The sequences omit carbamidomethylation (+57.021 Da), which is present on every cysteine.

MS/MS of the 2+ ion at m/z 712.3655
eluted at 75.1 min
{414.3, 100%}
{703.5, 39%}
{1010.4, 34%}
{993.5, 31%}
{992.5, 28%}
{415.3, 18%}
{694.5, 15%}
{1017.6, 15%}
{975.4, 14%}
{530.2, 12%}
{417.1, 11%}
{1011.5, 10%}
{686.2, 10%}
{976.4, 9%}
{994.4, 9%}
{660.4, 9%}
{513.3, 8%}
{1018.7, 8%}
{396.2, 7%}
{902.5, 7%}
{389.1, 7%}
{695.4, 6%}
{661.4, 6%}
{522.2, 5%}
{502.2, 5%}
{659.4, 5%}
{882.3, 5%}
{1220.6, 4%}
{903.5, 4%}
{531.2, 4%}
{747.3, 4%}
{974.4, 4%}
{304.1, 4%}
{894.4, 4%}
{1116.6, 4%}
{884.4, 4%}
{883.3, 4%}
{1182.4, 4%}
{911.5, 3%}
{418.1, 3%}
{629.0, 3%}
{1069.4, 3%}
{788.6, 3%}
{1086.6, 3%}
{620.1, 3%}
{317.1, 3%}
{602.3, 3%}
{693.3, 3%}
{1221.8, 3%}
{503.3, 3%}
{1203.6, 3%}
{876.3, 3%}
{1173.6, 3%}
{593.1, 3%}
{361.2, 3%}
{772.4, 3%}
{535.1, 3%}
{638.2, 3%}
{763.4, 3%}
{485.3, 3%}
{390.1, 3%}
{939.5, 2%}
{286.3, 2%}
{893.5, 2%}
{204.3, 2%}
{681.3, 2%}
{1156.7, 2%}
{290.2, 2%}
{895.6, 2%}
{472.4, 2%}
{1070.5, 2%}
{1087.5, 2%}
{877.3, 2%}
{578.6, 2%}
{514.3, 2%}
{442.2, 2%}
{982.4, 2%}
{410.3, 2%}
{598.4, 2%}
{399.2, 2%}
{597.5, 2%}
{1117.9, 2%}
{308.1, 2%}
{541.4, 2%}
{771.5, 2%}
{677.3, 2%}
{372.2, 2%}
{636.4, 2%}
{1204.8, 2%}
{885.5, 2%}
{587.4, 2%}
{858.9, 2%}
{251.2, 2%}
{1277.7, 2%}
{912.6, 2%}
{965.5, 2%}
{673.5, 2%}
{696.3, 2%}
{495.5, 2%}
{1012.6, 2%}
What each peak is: 204.3 is y2 +GK; 317.1 is y3 +L; 414.3 is y4 +P; 513.3 is y5 +V; 660.4 is y6 +F; 902.5 is y8 +NQ; 1017.6 is y9 +D; 1116.6 is y10 +V; 308.1 is b3 +YGS; 522.2 is b5 +VD; 911.5 is b8 +NQF; 1010.4 is b9 +V; 1220.6 is b11 +PL; 396.2 is y4-H2O; 389.1 is b4-H2O; 747.3 is b7-NH3; 894.4 is b8-NH3; 992.5 is b9-H2O; 993.5 is b9-NH3; 982.4 is a9; 703.5 is p-H2O++; 390.1 is b4-H2O M+1; 415.3 is y4 M+1; 514.3 is y5 M+1; 895.6 is b8-NH3 M+1; 903.5 is y8 M+1; 912.6 is b8 M+1; 994.4 is b9-NH3 M+1; 1011.5 is b9 M+1; 1018.7 is y9 M+1
Leading candidate: YGSVDNQFVPLGK (very high)
Formula: C65H98N16O20; Calculated mass: 1422.7143 Da; Error: +1.5 ppm; Bonds covered: 8 of 12; Observed mass: 1422.716 Da

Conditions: organism=Thermaerobacillus caldiproteolyticus. Sample conditions: strain: 1A02591; material: culture supernatant (secretome); medium: casein medium (0.3% casein, 0.2% yeast extract, artificial seawater, pH 7.5); time: 12 h growth at 55°C; extract: TCA/acetone precipitated proteins, trypsin digest; genome: JAEILW000000000. The sample was digested using trypsin. The spectra come from LTQ Orbitrap Elite, and fragmentation was by CID. MS2 resolution: low (0.5 m/z tolerance).